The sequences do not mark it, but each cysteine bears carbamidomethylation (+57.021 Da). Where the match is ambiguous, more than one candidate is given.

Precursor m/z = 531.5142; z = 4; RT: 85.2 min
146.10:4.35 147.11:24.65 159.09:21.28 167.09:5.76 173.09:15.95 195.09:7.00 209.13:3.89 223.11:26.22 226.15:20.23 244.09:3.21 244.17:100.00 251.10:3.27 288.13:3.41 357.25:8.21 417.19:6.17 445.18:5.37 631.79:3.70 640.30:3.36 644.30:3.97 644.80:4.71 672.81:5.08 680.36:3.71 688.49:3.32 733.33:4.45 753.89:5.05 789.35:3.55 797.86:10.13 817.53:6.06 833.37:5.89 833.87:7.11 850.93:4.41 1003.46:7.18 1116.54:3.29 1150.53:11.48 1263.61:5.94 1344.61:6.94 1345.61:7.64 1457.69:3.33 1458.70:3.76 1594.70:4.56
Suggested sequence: TASYGHFGRPEFTWEIPK
Confidence: good, 90%
Other possibilities: none in contention
Modifications: none
Explained intensity: 66%
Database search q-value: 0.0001
Measured neutral mass: 2122.028 Da
Stretches of unproven order: T1-A2, S3-Y4, G5-H6, G8-E15
Peaks accounted for: 147.11 (y1) | 244.17 (y2) | 357.25 (y3) | 680.36 (y11^2) | 753.89 (y12^2) | 850.93 (y14^2) | 173.09 (b2) | 226.15 (y2-H2O) | 167.09 (int(GH-CO)) | 195.09 (int(GH)) | 223.11 (int(SY-CO)) | 251.10 (int(SY)) | 288.13 (int(TW)) | 445.18 (int(SYGH)) | 159.09 (imm W)

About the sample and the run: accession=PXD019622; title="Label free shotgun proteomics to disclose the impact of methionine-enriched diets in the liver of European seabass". Biological source: Dicentrarchus labrax. The sample: material: liver; time: 85 days of feeding. Proteolysis: trypsin. MS/MS acquired on Q Exactive.